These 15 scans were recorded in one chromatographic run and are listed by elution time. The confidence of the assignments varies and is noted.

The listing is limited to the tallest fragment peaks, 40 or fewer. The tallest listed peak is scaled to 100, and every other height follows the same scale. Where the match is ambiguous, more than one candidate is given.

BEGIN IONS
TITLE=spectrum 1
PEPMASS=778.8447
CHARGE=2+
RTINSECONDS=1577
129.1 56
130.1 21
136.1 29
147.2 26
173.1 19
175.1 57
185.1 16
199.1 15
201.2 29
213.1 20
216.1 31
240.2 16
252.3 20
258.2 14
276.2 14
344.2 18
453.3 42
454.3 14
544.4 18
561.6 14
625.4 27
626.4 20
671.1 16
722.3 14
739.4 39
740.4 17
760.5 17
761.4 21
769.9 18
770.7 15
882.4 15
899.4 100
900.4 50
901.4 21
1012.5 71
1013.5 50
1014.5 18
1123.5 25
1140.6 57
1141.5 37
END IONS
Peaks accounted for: {"y1": 175.1, "y3": 453.3, "y5": 625.4, "y6": 739.4, "y7": 899.4, "y8": 1012.5, "y9": 1140.6, "b2": 201.2, "b5": 544.4, "y6-NH3": 722.3, "y7-NH3": 882.4, "y9-NH3": 1123.5, "a2": 173.1, "immonium Y": 136.1, "y3 isotope": 454.3, "y6 isotope": 740.4, "y7 isotope": 900.4, "y8 isotope": 1013.5, "y9 isotope": 1141.5}
Possible identities:
1. ISSQQLC[Carbamidomethyl]NGDYDR picked at isotope +1 - 99%
Calculated mass: 1554.6733 Da
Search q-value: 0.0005
Precursor neutral mass: 1555.675 Da (M+1 peak)
Order not shown by the fragments: I1-S2, S3-Q4, G9-D10, Y11-D12

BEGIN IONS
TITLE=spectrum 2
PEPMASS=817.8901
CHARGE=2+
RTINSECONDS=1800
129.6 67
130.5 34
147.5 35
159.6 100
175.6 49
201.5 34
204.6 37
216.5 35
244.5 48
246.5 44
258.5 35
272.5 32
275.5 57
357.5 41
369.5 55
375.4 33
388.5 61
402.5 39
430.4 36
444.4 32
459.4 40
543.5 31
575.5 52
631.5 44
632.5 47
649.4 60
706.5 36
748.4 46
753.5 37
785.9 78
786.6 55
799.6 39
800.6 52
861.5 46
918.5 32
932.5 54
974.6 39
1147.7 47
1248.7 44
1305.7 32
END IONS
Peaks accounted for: {"y5": 649.4, "y6": 748.4, "y7": 861.5, "y8": 932.5, "y10": 1147.7, "y11": 1248.7, "b5": 575.5}
Possible identities:
1. LSE[Carbamidomethyl]TSQALVDEEEK - 55%
2. [Carbamidomethyl]-LSETSQALVDEEEK - 5%
3. none of these - 40%
The site of the modification is ambiguous.
Precursor neutral mass: 1633.766 Da

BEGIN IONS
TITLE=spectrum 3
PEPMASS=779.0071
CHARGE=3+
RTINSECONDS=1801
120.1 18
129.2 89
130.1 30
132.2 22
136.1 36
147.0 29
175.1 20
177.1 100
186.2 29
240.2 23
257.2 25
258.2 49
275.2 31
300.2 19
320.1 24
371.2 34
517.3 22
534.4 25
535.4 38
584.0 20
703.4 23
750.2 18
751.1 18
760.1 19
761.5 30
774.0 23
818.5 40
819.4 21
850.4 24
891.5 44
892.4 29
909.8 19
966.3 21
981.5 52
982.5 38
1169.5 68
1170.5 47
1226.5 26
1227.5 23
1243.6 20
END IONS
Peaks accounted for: {"y1": 147.0, "y2": 275.2, "y4": 517.3, "y6": 703.4, "y7": 818.5, "y8": 981.5, "y10++": 584.0, "b2": 320.1, "b7": 891.5, "b9": 1169.5, "b10": 1226.5, "b15++": 909.8, "y1-H2O": 129.2, "y2-H2O": 257.2, "y2-NH3": 258.2, "a1": 177.1, "immonium F": 120.1, "immonium Y": 136.1, "y7 isotope": 819.4, "b7 isotope": 892.4, "y8 isotope": 982.5, "b9 isotope": 1170.5, "b10 isotope": 1227.5}
Possible identities:
1. [Carbamidomethyl]-FDEGRNDYDGKYDADEIQK - 65%
2. none of these - 35%
Precursor neutral mass: 2333.999 Da

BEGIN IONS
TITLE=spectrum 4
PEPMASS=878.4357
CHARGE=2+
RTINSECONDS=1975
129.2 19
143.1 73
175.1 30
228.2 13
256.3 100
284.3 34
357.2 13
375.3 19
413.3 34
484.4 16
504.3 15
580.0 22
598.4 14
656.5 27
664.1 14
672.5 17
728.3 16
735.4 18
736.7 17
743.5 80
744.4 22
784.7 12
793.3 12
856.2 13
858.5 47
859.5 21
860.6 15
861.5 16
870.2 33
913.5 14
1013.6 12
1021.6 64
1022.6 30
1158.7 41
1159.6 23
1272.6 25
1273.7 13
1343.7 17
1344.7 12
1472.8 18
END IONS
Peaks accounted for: {"y1": 175.1, "y3": 375.3, "y6": 656.5, "y7": 743.5, "y8": 858.5, "y9": 1021.6, "y10": 1158.7, "y10++": 580.0, "y11": 1272.6, "y12": 1343.7, "y12++": 672.5, "y13": 1472.8, "b2": 284.3, "b3": 413.3, "b4": 484.4, "b5": 598.4, "b6": 735.4, "b8": 1013.6, "y3-H2O": 357.2, "y14-H2O++": 784.7, "a1": 143.1, "a2": 256.3, "y7 isotope": 744.4, "y8 isotope": 859.5, "y9 isotope": 1022.6, "y10 isotope": 1159.6, "y11 isotope": 1273.7, "y12 isotope": 1344.7}
Possible identities:
1. [Carbamidomethyl]-LIEANHYDSPAIAER - 85%
2. none of these - 15%
Calculated mass: 1754.8588 Da
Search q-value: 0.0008
Precursor neutral mass: 1754.857 Da
Order not shown by the fragments: L1-I2, P10-I12, A13-E14

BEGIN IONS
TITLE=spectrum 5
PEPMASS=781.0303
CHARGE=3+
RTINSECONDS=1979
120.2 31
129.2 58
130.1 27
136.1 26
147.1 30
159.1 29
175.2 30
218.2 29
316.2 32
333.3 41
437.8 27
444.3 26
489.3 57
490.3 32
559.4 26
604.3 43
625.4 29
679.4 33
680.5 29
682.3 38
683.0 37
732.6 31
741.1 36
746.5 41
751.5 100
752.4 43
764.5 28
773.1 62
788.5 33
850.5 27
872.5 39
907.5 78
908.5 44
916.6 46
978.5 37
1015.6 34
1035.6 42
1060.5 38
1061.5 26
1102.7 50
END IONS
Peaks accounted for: {"y1": 175.2, "y4": 489.3, "y5": 604.3, "y6": 751.5, "y7": 850.5, "y8": 907.5, "y9": 978.5, "b8++": 437.8, "b13++": 682.3, "b15++": 746.5, "immonium F": 120.2, "y6 isotope": 752.4, "y8 isotope": 908.5}
Possible identities:
1. GIH[Carbamidomethyl]GEHSVSTGEDAGVFDISNR - 15%
2. GIHGEH[Carbamidomethyl]SVSTGEDAGVFDISNR - 15%
3. none of these - 70%
The site of the modification is ambiguous.
Precursor neutral mass: 2340.069 Da

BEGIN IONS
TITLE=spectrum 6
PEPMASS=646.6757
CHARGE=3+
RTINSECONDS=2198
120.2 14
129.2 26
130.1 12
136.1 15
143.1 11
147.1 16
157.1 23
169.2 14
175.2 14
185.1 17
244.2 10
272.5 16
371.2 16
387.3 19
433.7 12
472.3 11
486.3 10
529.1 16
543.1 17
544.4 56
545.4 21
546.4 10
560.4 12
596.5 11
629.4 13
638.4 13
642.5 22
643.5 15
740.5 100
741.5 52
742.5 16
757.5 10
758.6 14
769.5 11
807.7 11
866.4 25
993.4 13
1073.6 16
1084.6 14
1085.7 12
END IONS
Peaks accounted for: {"y1": 175.2, "y5": 544.4, "y7": 740.5, "b3": 371.2, "b5": 596.5, "b10": 1084.6, "b10++": 543.1, "y1-H2O": 157.1, "y5 isotope": 545.4, "y7 isotope": 741.5, "b10 isotope": 1085.7}
Possible identities:
1. IPC[Carbamidomethyl]KPISC[Carbamidomethyl]GALPVPTNGR picked at isotope +1 - 90%
Calculated mass: 1936.0023 Da
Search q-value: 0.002
Precursor neutral mass: 1937.005 Da (M+1 peak)
Order not shown by the fragments: I1-C3, K4-P5, I6-A10, P12-V13, P14-G17

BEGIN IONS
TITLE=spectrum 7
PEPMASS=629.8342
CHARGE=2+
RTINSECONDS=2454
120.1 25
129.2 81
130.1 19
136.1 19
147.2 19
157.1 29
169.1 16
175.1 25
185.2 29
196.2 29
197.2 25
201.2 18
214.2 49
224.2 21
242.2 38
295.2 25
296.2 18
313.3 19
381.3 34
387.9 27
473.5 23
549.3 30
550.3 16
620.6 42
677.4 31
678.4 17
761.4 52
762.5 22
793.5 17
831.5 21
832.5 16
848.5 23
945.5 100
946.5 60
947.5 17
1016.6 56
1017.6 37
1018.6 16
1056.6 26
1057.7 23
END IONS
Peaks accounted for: {"y1": 175.1, "y5": 549.3, "y7": 761.4, "y7++": 381.3, "y8": 848.5, "y9": 945.5, "y9++": 473.5, "y10": 1016.6, "b2": 242.2, "b3": 313.3, "y1-H2O": 157.1, "y8-NH3": 831.5, "b2-H2O": 224.2, "b3-H2O": 295.2, "a2 or y2-H2O": 214.2, "p-H2O++": 620.6, "immonium F": 120.1, "y7 isotope": 762.5, "y9 isotope": 946.5, "y10 isotope": 1017.6}
Possible identities:
1. QIAPSPDAFVGR picked at isotope +1 - 99%
Calculated mass: 1256.6513 Da
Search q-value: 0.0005
Precursor neutral mass: 1257.654 Da (M+1 peak)
Order not shown by the fragments: Q1-I2, P6-D7, A8-G11

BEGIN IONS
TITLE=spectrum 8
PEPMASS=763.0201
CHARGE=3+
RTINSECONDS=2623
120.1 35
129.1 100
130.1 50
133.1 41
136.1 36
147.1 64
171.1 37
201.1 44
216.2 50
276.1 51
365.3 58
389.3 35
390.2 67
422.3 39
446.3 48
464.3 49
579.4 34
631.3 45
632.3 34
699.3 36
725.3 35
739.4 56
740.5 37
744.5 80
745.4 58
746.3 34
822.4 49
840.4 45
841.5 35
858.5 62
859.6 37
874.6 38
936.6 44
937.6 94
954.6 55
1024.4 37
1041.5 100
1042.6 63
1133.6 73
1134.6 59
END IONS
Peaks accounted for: {"y1": 147.1, "y3": 365.3, "y4": 464.3, "y5": 579.4, "y6": 739.4, "y7": 840.4, "y8": 954.6, "y9": 1041.5, "b3": 446.3, "b5": 631.3, "b6": 744.5, "b7": 858.5, "b9": 1133.6, "immonium F": 120.1, "immonium Y": 136.1, "b7 isotope": 859.6, "y9 isotope": 1042.6, "b9 isotope": 1134.6}
Possible identities:
1. [Carbamidomethyl]-KPYQGINC[Carbamidomethyl]DLSNTC[Carbamidomethyl]DVFAK - 55%
2. none of these - 45%
Precursor neutral mass: 2286.038 Da

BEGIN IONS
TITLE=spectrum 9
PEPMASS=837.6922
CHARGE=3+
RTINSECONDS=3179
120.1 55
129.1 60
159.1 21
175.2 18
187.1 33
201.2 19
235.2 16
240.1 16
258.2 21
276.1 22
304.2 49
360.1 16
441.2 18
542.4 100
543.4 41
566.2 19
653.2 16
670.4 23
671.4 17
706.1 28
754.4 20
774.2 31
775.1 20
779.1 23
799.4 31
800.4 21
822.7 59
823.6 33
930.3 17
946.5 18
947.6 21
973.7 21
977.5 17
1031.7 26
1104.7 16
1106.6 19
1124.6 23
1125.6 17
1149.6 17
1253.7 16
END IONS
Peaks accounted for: {"y1": 175.2, "y3++": 159.1, "y6": 542.4, "y7": 670.4, "y8": 799.4, "y9": 946.5, "y10": 1106.6, "y11": 1253.7, "y14++": 774.2, "y15++": 822.7, "y17++": 930.3, "y18++": 973.7, "y20++": 1104.7, "b2": 304.2, "b4": 566.2, "b5": 653.2, "b20-H2O++": 1124.6, "a2": 276.1, "immonium F": 120.1, "y6 isotope": 543.4}
Possible identities:
1. C[Pyro-carbamidomethyl]C[Carbamidomethyl]FDSTNPHGVFC[Carbamidomethyl]FEKPGAAAR - 90%
Calculated mass: 2510.0566 Da
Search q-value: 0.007
Precursor neutral mass: 2510.055 Da
Order not shown by the fragments: C1-C2, F3-D4, T6-N7, H9-V11, P17-A19

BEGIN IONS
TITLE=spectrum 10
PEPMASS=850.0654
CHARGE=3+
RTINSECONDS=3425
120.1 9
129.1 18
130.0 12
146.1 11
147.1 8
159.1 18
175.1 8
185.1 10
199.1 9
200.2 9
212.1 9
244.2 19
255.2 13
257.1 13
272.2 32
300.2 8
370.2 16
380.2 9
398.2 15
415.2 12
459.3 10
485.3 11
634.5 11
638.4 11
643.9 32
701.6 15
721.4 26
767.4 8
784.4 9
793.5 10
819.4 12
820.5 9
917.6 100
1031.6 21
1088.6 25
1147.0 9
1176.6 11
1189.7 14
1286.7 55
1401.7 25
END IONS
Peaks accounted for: {"y2": 244.2, "y10": 1176.6, "y19++": 1147.0, "b1": 129.1, "b2": 257.1, "b3": 370.2, "b18++": 1088.6, "immonium F": 120.1, "immonium W": 159.1}
Possible identities:
1. [Carbamidomethyl]-AQLEQVWEESDGLDKNEFEPK - 35%
2. none of these - 65%
Precursor neutral mass: 2547.174 Da

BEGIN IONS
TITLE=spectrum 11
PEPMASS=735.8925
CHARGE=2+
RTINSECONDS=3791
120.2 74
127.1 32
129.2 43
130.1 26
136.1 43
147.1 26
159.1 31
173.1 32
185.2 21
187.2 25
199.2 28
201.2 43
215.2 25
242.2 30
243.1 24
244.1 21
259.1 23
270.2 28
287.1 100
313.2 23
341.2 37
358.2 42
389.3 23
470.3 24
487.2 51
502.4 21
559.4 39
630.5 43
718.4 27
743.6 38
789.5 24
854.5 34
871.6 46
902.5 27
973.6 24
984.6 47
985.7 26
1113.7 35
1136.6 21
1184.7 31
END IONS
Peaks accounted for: {"y1": 147.1, "y3": 389.3, "y4": 502.4, "y5": 559.4, "y6": 630.5, "y7": 743.6, "y8": 871.6, "y9": 984.6, "y10": 1113.7, "y11": 1184.7, "b2": 287.1, "b3": 358.2, "b4": 487.2, "y1-H2O": 129.2, "b2-NH3": 270.2, "b3-NH3": 341.2, "b4-NH3": 470.3, "a2": 259.1, "y9 isotope": 985.7}
Possible identities:
1. [Carbamidomethyl]-NDAEIQLAGLLEK - 35%
2. ND[Carbamidomethyl]AEIQLAGLLEK - 30%
3. none of these - 35%
The site of the modification is ambiguous.
Precursor neutral mass: 1469.770 Da

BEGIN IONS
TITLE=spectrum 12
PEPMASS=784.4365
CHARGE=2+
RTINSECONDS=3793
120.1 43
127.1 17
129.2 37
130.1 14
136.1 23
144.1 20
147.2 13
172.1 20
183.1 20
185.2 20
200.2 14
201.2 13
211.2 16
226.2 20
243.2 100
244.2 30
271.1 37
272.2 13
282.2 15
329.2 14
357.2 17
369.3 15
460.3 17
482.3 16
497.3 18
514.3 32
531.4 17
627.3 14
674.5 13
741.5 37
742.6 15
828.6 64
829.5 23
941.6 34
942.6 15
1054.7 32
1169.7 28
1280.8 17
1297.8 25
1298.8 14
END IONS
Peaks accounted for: {"y1": 147.2, "y4": 460.3, "y5": 531.4, "y7": 741.5, "y8": 828.6, "y9": 941.6, "y10": 1054.7, "y11": 1169.7, "y12": 1297.8, "b1": 172.1, "b2": 271.1, "b4": 514.3, "b5": 627.3, "y1-H2O": 129.2, "y2-H2O": 200.2, "y3-H2O": 329.2, "y12-NH3": 1280.8, "b4-NH3": 497.3, "a1": 144.1, "a2": 243.2, "y7 isotope": 742.6, "y8 isotope": 829.5, "y9 isotope": 942.6, "y12 isotope": 1298.8}
Possible identities:
1. [Carbamidomethyl]-NVQDLISPLAIEAK - 80%
2. none of these - 20%
Precursor neutral mass: 1566.858 Da

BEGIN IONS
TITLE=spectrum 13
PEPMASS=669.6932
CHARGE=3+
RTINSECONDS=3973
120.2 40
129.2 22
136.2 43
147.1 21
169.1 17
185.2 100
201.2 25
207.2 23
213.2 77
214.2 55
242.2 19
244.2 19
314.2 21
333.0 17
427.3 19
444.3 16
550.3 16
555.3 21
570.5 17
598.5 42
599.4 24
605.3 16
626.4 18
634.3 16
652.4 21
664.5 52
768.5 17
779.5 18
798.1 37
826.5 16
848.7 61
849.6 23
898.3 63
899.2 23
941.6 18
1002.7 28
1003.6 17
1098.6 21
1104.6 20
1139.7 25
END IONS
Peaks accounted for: {"y1": 147.1, "y6": 664.5, "y6++": 333.0, "y7": 779.5, "b2": 242.2, "b4": 427.3, "b5": 555.3, "y5-NH3": 550.3, "b14-H2O++": 768.5, "a6": 626.4, "b1 or y1-H2O": 129.2, "immonium F": 120.2}
Possible identities:
1. [Carbamidomethyl]-AIANQVAQDFLDPLGHLK - 30%
2. none of these - 70%
Precursor neutral mass: 2006.058 Da

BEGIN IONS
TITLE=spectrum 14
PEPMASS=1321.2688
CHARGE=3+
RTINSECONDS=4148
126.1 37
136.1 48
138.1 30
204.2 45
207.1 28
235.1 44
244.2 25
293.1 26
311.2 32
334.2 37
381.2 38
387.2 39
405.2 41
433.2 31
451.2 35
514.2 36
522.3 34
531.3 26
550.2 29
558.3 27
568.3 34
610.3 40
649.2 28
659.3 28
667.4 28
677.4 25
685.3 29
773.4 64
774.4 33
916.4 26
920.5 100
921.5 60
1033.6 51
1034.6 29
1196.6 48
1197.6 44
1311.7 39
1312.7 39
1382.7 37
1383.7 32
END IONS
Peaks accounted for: {"y2": 244.2, "y3": 381.2, "y5": 610.3, "y6": 773.4, "y6++": 387.2, "y7": 920.5, "y8": 1033.6, "y9": 1196.6, "y10": 1311.7, "y11": 1382.7, "b2": 235.1, "b6": 685.3, "b4-H2O": 405.2, "b5-H2O": 568.3, "b6-H2O": 667.4, "a2": 207.1, "a5": 558.3, "immonium Y": 136.1, "y6 isotope": 774.4, "y7 isotope": 921.5, "y8 isotope": 1034.6, "y9 isotope": 1197.6, "y10 isotope": 1312.7, "y11 isotope": 1383.7}
Possible identities:
1. AYSTYVVGAGPNFDQQETIDTASYADYIFYNDHPK picked at isotope +1 - 90%
Calculated mass: 3959.7802 Da
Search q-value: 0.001
Precursor neutral mass: 3960.785 Da (M+1 peak)
Order not shown by the fragments: A1-Y2, S3-V6, V7-Y24, N31-D32, P34-K35

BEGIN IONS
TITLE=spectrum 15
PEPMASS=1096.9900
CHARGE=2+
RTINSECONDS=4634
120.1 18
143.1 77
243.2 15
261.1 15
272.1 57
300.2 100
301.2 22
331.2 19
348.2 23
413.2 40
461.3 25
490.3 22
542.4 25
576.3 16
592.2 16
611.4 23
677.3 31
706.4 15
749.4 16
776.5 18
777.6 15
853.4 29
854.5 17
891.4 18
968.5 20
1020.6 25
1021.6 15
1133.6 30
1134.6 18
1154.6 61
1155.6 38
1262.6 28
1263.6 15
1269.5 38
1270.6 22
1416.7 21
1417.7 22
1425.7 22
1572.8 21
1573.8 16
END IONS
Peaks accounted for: {"y2": 261.1, "y3": 348.2, "y4": 461.3, "y5": 576.3, "y6": 677.3, "y7": 776.5, "y8": 891.4, "y9": 1020.6, "y10": 1133.6, "y11": 1262.6, "y12": 1425.7, "y13": 1572.8, "b12": 1416.7, "y2-H2O": 243.2, "y3-NH3": 331.2, "b3-H2O": 272.1, "b7-H2O": 749.4, "b10-H2O": 1154.6, "a6": 592.2, "immonium F": 120.1, "y9 isotope": 1021.6, "y10 isotope": 1134.6, "b10-H2O isotope": 1155.6, "y11 isotope": 1263.6, "b12 isotope": 1417.7, "y13 isotope": 1573.8}
Possible identities:
1. DSSC[Carbamidomethyl]GIFYELEDVTDLSNK picked at isotope +1 - 99%
Calculated mass: 2190.9627 Da
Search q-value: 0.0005
Precursor neutral mass: 2191.965 Da (M+1 peak)
Order not shown by the fragments: D1-I6, N18-K19

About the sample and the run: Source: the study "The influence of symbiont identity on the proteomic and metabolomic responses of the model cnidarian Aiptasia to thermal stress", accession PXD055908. Organism: Exaiptasia diaphana. Proteolytic enzyme: trypsin. The instrument in this experiment was Orbitrap Fusion Lumos; ions were fragmented by HCD. Fragment tolerance: 0.5 m/z.